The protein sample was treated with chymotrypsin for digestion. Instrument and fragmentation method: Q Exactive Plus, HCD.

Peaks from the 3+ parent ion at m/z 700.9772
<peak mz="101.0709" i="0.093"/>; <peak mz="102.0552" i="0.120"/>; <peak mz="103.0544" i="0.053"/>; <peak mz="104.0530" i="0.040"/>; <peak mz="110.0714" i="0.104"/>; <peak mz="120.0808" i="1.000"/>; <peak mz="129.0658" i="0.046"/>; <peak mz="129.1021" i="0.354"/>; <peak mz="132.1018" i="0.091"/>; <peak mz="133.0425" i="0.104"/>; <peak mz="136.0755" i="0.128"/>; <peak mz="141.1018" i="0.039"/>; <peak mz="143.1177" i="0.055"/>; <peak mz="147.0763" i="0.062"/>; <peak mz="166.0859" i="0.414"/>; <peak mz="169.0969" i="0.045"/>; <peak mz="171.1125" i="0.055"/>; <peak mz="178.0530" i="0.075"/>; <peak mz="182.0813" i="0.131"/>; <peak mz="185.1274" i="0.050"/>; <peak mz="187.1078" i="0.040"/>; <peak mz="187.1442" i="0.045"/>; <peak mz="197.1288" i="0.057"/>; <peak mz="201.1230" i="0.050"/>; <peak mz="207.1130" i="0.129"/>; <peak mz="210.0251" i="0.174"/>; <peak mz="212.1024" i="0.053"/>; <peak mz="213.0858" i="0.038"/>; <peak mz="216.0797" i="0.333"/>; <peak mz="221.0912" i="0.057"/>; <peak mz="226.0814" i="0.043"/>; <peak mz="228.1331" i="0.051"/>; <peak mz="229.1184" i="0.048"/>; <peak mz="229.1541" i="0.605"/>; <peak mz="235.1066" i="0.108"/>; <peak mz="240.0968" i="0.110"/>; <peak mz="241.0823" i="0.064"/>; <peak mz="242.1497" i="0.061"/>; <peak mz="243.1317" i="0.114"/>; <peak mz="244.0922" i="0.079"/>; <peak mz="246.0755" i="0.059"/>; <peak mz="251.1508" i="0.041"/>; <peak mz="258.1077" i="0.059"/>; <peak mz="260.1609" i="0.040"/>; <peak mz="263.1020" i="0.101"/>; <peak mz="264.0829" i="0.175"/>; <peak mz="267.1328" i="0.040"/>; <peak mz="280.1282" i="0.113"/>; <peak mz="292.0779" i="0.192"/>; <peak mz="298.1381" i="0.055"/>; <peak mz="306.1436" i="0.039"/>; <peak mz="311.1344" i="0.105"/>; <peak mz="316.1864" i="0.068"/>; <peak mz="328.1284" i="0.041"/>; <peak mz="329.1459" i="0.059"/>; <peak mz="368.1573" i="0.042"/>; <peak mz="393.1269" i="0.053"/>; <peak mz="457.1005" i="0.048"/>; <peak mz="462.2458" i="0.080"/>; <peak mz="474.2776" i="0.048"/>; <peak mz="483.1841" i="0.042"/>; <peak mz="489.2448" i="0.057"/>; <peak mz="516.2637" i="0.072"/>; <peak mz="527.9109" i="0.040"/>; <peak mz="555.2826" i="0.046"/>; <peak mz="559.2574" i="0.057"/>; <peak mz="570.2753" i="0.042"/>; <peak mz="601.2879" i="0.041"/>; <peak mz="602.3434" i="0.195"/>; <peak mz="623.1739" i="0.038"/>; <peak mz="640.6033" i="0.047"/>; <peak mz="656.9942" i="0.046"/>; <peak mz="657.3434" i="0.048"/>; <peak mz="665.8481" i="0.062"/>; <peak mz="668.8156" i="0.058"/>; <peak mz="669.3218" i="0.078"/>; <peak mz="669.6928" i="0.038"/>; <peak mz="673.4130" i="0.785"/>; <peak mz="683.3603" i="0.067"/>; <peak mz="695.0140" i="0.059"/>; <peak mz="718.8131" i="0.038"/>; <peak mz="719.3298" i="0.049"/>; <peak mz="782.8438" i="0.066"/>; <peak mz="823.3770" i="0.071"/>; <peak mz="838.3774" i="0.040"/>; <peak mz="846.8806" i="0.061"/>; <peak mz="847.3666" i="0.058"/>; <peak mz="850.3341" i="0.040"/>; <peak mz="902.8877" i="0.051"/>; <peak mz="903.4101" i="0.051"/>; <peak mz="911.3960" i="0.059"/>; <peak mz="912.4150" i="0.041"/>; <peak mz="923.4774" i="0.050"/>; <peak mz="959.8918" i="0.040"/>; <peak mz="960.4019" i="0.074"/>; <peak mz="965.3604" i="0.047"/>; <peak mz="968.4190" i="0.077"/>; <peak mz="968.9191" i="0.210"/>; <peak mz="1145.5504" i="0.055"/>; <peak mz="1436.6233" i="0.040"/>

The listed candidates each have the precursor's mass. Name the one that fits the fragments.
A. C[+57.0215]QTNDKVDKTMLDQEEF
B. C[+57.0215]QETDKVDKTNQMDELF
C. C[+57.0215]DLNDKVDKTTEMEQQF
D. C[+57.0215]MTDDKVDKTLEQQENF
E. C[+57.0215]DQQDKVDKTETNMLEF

The answer is D. Matched b and y fragment ions: 3 for A, 3 for B, 3 for C, 14 for D and 4 for E.

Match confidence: 99%
Peak identities:
* 101.07 = imm. Q
* 102.06 = imm. E
* 104.05 = imm. M
* 120.08 = imm. F
* 133.04 = a1
* 166.09 = y1
* 263.10 = y2-NH3
* 264.08 = a2
* 280.13 = y2
* 292.08 = b2
* 393.13 = b3
* 483.18 = b8^2
* 623.17 = b5
* 718.81 = b12^2
* 782.84 = b13^2
* 846.88 = b14^2
* 850.33 = b7
* 902.89 = b15-NH3^2
* 911.40 = b15^2
* 959.89 = b16-NH3^2
* 960.40 = b16-NH3^2 iso1
* 965.36 = b8
* 968.42 = b16^2
* 1436.62 = b12